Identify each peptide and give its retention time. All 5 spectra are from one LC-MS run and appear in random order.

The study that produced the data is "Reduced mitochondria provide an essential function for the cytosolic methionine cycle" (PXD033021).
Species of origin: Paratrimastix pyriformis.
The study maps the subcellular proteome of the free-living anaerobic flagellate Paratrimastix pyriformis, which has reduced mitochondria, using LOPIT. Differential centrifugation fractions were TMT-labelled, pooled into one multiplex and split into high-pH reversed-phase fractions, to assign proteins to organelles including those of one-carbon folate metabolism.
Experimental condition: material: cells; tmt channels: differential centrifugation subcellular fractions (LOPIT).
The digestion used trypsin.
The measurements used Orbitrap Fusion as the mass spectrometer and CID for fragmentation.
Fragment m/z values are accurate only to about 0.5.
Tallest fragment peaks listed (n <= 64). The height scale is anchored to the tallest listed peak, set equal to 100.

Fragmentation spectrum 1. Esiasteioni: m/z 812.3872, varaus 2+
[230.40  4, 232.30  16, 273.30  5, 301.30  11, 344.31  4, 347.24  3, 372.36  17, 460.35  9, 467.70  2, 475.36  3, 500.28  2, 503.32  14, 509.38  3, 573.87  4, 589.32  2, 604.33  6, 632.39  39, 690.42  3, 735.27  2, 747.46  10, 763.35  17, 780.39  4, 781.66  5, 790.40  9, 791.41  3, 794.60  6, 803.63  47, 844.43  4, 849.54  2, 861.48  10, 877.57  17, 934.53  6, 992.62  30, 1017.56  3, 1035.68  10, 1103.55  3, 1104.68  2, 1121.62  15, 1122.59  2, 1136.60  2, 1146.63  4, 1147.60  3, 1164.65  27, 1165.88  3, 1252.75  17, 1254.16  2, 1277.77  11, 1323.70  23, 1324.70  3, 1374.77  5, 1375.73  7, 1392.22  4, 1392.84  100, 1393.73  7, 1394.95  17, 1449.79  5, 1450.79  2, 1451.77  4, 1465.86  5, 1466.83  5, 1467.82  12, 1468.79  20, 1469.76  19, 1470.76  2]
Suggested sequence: [TMT6plex]-AAMEMNGTEIDGR, 0.99
Peak assignments:
232.30,y2
347.24,y3
460.35,y4
589.32,y5
690.42,y6
747.46,y7
861.48,y8
992.62,y9
1121.62,y10
1252.75,y11
1323.70,y12
301.30,b1
372.36,b2
503.32,b3
632.39,b4
763.35,b5
877.57,b6
934.53,b7
1035.68,b8
1164.65,b9
1277.77,b10
1392.84,b11
1449.79,b12
844.43,y8-NH3
1103.55,y10-H2O
1017.56,b8-H2O
1146.63,b9-H2O
1374.77,b11-H2O
1375.73,b11-NH3
273.30,a1
344.31,a2
475.36,a3
849.54,a6
1136.60,a9
803.63,prec-H2O++
1122.59,y10 isotope
1324.70,y12 isotope
1393.73,b11 isotope
1450.79,b12 isotope
Recorded at 75.7 min

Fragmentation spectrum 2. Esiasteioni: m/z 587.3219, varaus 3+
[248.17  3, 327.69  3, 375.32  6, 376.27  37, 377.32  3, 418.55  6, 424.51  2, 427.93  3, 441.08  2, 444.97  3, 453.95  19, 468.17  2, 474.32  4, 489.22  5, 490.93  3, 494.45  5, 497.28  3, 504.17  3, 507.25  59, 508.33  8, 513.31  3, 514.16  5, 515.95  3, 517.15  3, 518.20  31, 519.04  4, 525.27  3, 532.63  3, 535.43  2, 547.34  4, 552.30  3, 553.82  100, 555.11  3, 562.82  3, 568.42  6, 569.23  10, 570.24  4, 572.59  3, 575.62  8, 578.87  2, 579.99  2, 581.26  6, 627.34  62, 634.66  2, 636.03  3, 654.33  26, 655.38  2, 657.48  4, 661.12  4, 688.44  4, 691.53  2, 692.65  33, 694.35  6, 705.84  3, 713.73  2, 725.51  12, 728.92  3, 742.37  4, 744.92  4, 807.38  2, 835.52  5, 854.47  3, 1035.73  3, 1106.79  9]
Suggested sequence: [TMT6plex]-VPFDFAEAFMK[TMT6plex], 0.99
Peak assignments:
376.27,y1
507.25,y2
654.33,y3
725.51,y4
854.47,y5
427.93,y5++
688.44,b4
835.52,b5
453.95,b6++
518.20,b7++
1106.79,b8
553.82,b8++
627.34,b9++
692.65,b10++
377.32,y1 isotope
508.33,y2 isotope
655.38,y3 isotope
Recorded at 158.7 min

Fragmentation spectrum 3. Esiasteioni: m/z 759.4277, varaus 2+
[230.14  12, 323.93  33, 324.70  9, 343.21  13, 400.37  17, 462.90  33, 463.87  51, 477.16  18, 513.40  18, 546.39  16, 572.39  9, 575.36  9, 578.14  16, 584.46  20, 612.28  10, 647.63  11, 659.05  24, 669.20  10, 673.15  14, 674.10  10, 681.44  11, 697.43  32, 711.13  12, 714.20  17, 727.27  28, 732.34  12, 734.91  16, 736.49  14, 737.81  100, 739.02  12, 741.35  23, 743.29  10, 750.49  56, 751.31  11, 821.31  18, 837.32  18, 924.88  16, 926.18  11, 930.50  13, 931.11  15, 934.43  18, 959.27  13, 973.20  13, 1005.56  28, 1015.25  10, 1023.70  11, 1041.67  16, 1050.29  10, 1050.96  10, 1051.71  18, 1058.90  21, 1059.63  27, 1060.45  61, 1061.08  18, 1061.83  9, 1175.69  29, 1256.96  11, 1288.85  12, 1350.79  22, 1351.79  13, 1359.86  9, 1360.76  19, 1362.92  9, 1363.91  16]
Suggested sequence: [TMT6plex]-LGLALSQESQSR, 0.99
Peak assignments:
477.16,y4
821.31,y7
934.43,y8
1005.56,y9
1175.69,y11
343.21,b1
400.37,b2
513.40,b3
584.46,b4
697.43,b5
1041.67,b8
1023.70,b8-H2O
750.49,prec-H2O++
Recorded at 87.2 min

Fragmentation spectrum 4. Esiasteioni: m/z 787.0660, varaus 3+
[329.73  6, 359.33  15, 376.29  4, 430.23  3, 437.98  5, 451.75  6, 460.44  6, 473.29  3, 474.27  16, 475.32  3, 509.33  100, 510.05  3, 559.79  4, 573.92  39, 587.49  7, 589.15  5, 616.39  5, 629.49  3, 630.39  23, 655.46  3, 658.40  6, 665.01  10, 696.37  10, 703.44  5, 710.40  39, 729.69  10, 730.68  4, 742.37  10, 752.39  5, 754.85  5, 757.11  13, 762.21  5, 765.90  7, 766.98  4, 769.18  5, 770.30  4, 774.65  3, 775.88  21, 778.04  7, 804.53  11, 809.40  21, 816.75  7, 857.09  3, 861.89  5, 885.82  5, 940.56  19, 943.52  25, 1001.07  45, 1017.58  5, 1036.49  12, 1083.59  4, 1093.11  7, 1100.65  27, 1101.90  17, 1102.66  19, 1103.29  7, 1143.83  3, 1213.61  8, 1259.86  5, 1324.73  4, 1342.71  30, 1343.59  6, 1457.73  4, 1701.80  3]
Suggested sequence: [TMT6plex]-K[TMT6plex]APFDELC[Carbamidomethyl]MGYDDALR, 0.99
Peak assignments:
359.33,y3
474.27,y4
752.39,y6
809.40,y7
940.56,y8
1100.65,y9
1213.61,y10
1342.71,y11
1457.73,y12
729.69,y12++
1701.80,y14
587.49,b1
658.40,b2
1017.58,b5
509.33,b5++
573.92,b6++
1259.86,b7
710.40,b8++
775.88,b9++
804.53,b10++
943.52,b12++
1001.07,b13++
1036.49,b14++
1093.11,b15++
1324.73,y11-H2O
630.39,b7++ or a2
475.32,y4 isotope
1343.59,y11 isotope
Recorded at 112.7 min

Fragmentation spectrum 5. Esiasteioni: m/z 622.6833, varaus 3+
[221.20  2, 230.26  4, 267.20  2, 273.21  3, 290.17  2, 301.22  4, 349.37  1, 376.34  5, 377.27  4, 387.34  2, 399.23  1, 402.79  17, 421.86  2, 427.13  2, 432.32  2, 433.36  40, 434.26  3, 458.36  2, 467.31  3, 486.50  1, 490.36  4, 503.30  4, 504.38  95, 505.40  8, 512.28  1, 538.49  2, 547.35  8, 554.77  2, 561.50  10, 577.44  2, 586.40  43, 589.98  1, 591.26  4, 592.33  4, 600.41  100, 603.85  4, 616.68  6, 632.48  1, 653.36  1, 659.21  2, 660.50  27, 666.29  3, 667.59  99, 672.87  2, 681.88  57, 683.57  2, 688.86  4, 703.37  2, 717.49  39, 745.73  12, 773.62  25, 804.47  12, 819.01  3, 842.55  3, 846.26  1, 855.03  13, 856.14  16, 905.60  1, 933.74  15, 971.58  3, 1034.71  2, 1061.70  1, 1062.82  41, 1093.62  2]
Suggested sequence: [TMT6plex]-FIAVIC[Carbamidomethyl]EHYAGK[TMT6plex], 0.99
Peak assignments:
376.34,y1
433.36,y2
504.38,y3
667.59,y4
804.47,y5
402.79,y5++
1093.62,y7
547.35,y7++
603.85,y8++
688.86,y10++
745.73,y11++
490.36,b2
561.50,b3
660.50,b4
773.62,b5
1062.82,b7
600.41,b8++
681.88,b9++
717.49,b10++
933.74,y6 or b6
434.26,y2 isotope
505.40,y3 isotope
Recorded at 103.1 min